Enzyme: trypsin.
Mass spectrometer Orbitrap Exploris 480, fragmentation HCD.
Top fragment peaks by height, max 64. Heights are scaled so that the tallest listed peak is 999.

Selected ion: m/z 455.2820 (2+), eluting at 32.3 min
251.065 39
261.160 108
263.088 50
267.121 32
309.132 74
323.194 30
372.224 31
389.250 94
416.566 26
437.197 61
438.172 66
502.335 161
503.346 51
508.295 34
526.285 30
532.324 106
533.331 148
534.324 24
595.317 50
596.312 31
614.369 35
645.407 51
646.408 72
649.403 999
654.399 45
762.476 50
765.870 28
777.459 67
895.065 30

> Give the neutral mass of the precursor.
908.549 Da. Working: subtract the proton mass 1.00728 from the m/z, then multiply by 2.

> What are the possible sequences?
FIFITLR
Probability: 85%

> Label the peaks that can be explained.
261.160 b2, 372.224 y3-NH3, 389.250 y3, 502.335 y4, 649.403 y5

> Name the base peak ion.
The peak at m/z 649.403 belongs to y5, i.e. the last 5 residues (FITLR), charge 1+.